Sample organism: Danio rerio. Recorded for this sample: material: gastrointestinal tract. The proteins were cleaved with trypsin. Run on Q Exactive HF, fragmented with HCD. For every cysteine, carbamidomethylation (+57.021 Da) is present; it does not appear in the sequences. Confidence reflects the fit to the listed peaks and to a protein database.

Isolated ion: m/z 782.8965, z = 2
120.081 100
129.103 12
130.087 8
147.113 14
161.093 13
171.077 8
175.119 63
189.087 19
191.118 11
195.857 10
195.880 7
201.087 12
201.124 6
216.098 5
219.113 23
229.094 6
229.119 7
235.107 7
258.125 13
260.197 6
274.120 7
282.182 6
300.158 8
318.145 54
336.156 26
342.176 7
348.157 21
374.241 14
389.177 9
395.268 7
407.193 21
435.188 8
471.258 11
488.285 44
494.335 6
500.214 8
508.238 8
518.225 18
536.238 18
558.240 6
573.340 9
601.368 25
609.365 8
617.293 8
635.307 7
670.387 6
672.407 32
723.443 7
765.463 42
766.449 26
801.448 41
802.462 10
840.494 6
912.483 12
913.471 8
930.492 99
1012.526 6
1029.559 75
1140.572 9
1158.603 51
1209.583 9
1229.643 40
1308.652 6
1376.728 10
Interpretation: TSFAEVEEAINNIK
Confidence in the match: very high, 99%
Molecular formula: C68H109N17O25
Calculated monoisotopic mass: 1563.7781 Da
Cleavages seen: 12 of 13
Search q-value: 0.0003
Source protein: Collagen alpha-6(VI) chain isoform X1 (LOC100535278, A0AC58H351)
Protein positions: 1450-1463
Species: Danio rerio
Precursor neutral mass: 1563.778 Da
Order taken from the database: T1-S2
Peak identities:
120.081 100 Imm-F
129.103 12 y1-18
130.087 8 y1-17
147.113 14 y1
161.093 13 a2
171.077 8 b2-18
175.119 63 n/a
189.087 19 b2
191.118 11 internal FA-28
195.857 10 n/a
195.880 7 n/a
201.087 12 internal AE
201.124 6 internal EV-28
216.098 5 n/a
219.113 23 internal FA
229.094 6 internal NN
229.119 7 internal EV
235.107 7 internal SF
258.125 13 n/a
260.197 6 y2
274.120 7 n/a
282.182 6 n/a
300.158 8 internal AEV
318.145 54 b3-18
336.156 26 b3
342.176 7 internal INN
348.157 21 internal FAE
374.241 14 y3
389.177 9 n/a
395.268 7 n/a
407.193 21 b4
435.188 8 internal SFAE
471.258 11 y4-17
488.285 44 y4
494.335 6 n/a
500.214 8 n/a
508.238 8 a5
518.225 18 b5-18
536.238 18 b5
558.240 6 n/a
573.340 9 n/a
601.368 25 y5
609.365 8 n/a
617.293 8 b6-18
635.307 7 b6
670.387 6 n/a
672.407 32 y6
723.443 7 n/a
765.463 42 n/a
766.449 26 n/a
801.448 41 y7
802.462 10 n/a
840.494 6 n/a
912.483 12 y8-18
913.471 8 y8-17
930.492 99 y8
1012.526 6 y9-17
1029.559 75 y9
1140.572 9 n/a
1158.603 51 y10
1209.583 9 n/a
1229.643 40 y11
1308.652 6 n/a
1376.728 10 n/a